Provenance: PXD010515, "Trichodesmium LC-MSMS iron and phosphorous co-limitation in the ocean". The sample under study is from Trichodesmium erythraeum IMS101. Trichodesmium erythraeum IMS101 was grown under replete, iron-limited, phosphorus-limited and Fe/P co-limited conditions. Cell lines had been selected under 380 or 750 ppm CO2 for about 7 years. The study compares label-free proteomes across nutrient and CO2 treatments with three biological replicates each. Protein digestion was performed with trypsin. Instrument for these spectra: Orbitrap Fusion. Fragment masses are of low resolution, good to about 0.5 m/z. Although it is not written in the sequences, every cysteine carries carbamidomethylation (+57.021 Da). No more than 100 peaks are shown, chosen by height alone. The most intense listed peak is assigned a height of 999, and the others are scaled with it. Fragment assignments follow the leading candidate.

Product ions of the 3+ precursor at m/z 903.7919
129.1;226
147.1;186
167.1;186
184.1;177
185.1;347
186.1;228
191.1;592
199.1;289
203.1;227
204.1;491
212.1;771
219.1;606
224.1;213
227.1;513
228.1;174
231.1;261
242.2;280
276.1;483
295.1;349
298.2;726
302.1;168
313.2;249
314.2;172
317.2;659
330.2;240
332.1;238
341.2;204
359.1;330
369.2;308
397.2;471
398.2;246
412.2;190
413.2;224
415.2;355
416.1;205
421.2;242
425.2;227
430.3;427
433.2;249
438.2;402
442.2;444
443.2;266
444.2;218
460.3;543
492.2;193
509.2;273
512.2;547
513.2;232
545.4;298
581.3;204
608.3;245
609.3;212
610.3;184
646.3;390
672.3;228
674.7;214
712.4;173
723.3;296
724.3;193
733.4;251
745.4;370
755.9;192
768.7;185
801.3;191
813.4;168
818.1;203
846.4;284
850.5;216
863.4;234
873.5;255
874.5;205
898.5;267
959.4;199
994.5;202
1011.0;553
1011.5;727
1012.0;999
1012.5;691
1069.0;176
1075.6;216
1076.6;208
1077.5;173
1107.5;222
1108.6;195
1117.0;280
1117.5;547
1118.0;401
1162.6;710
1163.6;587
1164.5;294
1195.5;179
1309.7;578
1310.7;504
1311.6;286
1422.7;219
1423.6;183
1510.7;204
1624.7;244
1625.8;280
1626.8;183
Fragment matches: y1 at 147.1 | y2 at 204.1 | y3 at 317.2 | y4 at 430.3 | y5 at 545.4 | y6 at 646.3 | y7 at 745.4 | y8 at 873.5 | y10 at 1075.6 | y11 at 1162.6 | y12 at 1309.7 | y13 at 1422.7 | y14 2+ at 755.9 | y15 at 1624.7 | y15 2+ at 813.4 | y19 2+ at 1011.5 | y21 2+ at 1117.0 | b2 at 219.1 | b3 at 276.1 | b16 2+ at 818.1 | y4-NH3 at 413.2 | b4-H2O at 359.1 | b7-NH3 at 672.3 | a2 at 191.1 | y13 2+ or y20 3+ at 712.4 | y11 iso1 at 1163.6 | y12 iso1 at 1310.7 | y13 iso1 at 1423.6 | y15 iso1 at 1625.8
Shortlist:
1. FAGTTPNPEAVDSLFSSDKVTDILGK	99%
Formula: C120H189N29O42
Theoretical neutral mass: 2708.3545 Da
Share of listed intensity explained: 34%
Measured neutral mass: 2708.354 Da